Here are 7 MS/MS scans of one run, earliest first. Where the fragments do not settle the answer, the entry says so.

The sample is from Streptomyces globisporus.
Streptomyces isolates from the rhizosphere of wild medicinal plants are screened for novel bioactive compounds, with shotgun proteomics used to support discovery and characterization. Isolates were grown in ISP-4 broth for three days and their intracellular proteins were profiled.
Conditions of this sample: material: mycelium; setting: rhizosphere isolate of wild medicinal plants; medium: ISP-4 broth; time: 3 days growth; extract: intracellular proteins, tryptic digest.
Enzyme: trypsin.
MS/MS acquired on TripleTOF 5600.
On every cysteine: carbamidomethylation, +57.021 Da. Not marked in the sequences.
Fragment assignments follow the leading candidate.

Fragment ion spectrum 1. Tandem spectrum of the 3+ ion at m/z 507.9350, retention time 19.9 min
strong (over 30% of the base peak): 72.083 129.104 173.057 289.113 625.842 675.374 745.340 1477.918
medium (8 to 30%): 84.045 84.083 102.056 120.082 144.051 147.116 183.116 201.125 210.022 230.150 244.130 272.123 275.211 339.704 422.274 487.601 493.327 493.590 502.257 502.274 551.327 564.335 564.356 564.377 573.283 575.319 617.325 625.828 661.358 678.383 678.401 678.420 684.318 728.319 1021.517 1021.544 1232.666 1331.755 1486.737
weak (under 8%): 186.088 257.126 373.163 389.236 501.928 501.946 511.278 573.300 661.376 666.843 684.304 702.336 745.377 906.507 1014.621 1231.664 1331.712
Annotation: 147.116 [y1 +K], 275.211 [y2 +K], 422.274 [y3 +F], 564.356 [y5 +AA], 678.401 [y6 +N], 339.704 [y6++], 389.236 [y7++ +V], 906.507 [y8 +E], 1021.544 [y9 +D], 511.278 [y9++], 575.319 [y10++ +K], 625.842 [y11++ +T], 675.374 [y12++ +V], 173.057 [b1 +[Carbamyl]-E], 272.123 [b2 +V], 745.340 [b6], 129.104 [y1-H2O], 661.358 [y6-NH3], 502.274 [y9-H2O++], 1232.666 [y11-H2O], 617.325 [y11-NH3++], 1331.712 [y12-H2O], 728.319 [b6-NH3], 244.130 [a2], 501.928 [prec-H2O+++], 502.257 [prec-NH3+++], 186.088 [internal-NA], 201.125 [internal-VT], 230.150 [internal-TK], 257.126 [internal-NAA], 72.083 [immonium V], 84.045 [immonium E-H2O], 102.056 [immonium E], 120.082 [immonium F]
Peptide matches:
  [Carbamyl]-EVTKDEVNAAFKK [highly likely, 90%]

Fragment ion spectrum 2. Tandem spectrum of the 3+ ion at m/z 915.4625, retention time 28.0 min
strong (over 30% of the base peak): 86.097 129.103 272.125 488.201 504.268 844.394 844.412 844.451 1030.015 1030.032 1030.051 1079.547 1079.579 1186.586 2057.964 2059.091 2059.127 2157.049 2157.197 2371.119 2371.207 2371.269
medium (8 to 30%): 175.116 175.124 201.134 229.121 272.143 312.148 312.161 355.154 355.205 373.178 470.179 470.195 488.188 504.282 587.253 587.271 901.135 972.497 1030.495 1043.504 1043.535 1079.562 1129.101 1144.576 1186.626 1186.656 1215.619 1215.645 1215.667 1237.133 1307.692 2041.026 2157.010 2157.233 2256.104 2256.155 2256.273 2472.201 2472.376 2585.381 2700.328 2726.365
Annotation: 175.116 [y1 +R], 504.282 [y4 +ESI], 844.412 [y7 +PQD], 972.497 [y8 +K], 1043.535 [y9 +A], 1144.576 [y10 +T], 2059.091 [y18], 1030.032 [y18++], 1079.562 [y19++ +V], 1129.101 [y20++ +V], 1186.626 [y21++ +D], 1237.133 [y22++ +T], 272.125 [b2 +[Carbamyl]-DL], 373.178 [b3 +T], 488.201 [b4 +D], 587.271 [b5 +V], 2041.026 [y18-H2O], 470.195 [b4-H2O], 86.097 [immonium L/I]
Peptide matches:
  [Carbamyl]-DLTDVVPTRPATQYTAKPQDESIR [less likely, 35%]
  none of these [more likely than not, 65%]

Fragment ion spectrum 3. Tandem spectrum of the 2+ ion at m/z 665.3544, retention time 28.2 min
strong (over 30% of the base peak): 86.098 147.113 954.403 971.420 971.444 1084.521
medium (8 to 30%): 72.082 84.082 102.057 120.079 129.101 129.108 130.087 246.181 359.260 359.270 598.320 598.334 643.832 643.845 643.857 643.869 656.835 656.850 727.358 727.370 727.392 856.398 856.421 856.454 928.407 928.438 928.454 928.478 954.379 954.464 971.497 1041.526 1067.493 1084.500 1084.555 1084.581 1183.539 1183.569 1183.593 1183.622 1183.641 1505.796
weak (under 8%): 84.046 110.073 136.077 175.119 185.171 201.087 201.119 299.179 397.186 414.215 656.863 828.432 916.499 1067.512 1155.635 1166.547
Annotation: 147.113 [y1 +K], 246.181 [y2 +V], 359.270 [y3 +L], 916.499 [y8], 299.179 [b2 +[Carbamyl]-VR], 414.215 [b3 +D], 598.334 [b5 +LA], 727.370 [b6 +E], 856.421 [b7 +E], 971.444 [b8 +D], 1084.521 [b9 +L], 1183.593 [b10 +V], 129.101 [y1-H2O], 130.087 [y1-NH3], 397.186 [b3-NH3], 954.403 [b8-NH3], 1067.493 [b9-NH3], 1166.547 [b10-NH3], 656.835 [prec-NH3++], 201.087 [internal-AE], 72.082 [immonium V], 84.082 [immonium K-NH3], 86.098 [immonium L/I]
Peptide matches:
  [Carbamyl]-VRDLAEEDLVK [more likely than not, 75%]
  none of these [less likely, 25%]

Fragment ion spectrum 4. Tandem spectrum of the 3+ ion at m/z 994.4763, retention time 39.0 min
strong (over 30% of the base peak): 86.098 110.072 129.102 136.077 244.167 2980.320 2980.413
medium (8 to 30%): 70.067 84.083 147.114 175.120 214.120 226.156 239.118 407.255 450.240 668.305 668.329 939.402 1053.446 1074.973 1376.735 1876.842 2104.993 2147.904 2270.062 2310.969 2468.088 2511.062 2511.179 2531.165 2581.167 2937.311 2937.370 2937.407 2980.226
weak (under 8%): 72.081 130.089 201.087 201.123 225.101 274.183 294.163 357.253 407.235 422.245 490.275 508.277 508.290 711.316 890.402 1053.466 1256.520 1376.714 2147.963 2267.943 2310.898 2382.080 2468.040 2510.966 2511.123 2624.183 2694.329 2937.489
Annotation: no assignments
Peptide matches: unidentified

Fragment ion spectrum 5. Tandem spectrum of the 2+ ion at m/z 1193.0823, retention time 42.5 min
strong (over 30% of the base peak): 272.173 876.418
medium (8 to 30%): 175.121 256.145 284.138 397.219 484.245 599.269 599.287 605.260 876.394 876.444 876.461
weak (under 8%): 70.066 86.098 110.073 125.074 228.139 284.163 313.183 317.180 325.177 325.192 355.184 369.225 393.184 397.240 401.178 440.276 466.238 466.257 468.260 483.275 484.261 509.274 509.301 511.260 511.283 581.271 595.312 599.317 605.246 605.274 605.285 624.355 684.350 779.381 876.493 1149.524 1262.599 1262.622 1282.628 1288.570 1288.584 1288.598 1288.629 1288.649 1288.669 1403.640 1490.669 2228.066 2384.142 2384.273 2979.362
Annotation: 175.121 [y1 +R], 272.173 [y2 +P], 484.245 [y4 +PD], 779.381 [y7 +GTH], 876.444 [y8 +P], 1149.524 [y11 +ASD], 1262.622 [y12 +I], 228.139 [b2 +[Carbamyl]-LA], 325.192 [b3 +P], 511.260 [b4 +W], 624.355 [b5 +L], 466.238 [y4-H2O], 483.275 [a4], 468.260 [internal-APWL], 484.261 [internal-PWLS], 599.287 [internal-PWLSD], 605.274 [internal-PGTHPD], 70.066 [immonium P], 86.098 [immonium L/I], 110.073 [immonium H]
Peptide matches:
  [Carbamyl]-LAPWLSDPTVIASDPGTHPDPR [about even, 40%]
  none of these [about even, 60%]

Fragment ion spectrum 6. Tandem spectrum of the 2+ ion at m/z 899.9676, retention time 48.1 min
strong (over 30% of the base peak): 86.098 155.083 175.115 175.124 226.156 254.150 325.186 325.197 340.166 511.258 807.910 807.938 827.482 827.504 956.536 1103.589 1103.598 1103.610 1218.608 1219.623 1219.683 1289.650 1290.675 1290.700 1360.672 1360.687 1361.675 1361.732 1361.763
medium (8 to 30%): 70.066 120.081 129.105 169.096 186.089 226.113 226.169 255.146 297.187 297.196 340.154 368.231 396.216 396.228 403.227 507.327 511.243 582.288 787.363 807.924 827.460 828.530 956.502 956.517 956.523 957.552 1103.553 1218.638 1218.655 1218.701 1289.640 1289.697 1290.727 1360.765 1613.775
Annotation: 403.227 [y3 +LDR], 827.504 [y7], 956.536 [y8 +E], 1103.610 [y9 +F], 1218.638 [y10 +D], 1289.697 [y11 +A], 1360.687 [y12 +A], 186.089 [b2 +[Carbamyl]-AA], 340.166 [b4 +PG], 255.146 [a3], 70.066 [immonium P], 86.098 [immonium L/I], 120.081 [immonium F], 1290.700 [y11 iso1]
Peptide matches:
  [Carbamyl]-AAPGVAADFEPLTLLDR [highly likely, 85%]
  none of these [less likely, 15%]

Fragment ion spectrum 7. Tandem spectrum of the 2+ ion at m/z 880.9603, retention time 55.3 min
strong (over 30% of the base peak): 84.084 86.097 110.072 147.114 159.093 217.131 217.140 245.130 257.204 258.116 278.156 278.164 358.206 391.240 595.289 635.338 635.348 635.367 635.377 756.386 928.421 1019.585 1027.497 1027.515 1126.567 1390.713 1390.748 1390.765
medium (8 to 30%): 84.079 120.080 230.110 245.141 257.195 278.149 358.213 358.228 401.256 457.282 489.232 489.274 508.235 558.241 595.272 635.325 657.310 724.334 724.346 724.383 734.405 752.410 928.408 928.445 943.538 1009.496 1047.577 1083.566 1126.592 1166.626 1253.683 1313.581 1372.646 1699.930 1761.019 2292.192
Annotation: 147.114 [y1 +K], 278.156 [y2 +M], 391.240 [y3 +L], 635.367 [y5 +PF], 1019.585 [y8 +WVV], 1166.626 [y9 +F], 1253.683 [y10 +S], 1390.748 [y11 +H], 752.410 [y12++ +I], 595.289 [b5], 928.421 [b7 +FW], 1027.497 [b8 +V], 1126.567 [b9 +V], 724.346 [b6-H2O], 1009.496 [b8-H2O], 230.110 [a2], 358.213 [internal-PFL], 457.282 [internal-VPFL], 86.097 [immonium L/I], 110.072 [immonium H], 120.080 [immonium F], 159.093 [immonium W]
Peptide matches:
  [Carbamyl]-DVIHSFWVVPFLMK [about even, 45%]
  none of these [about even, 55%]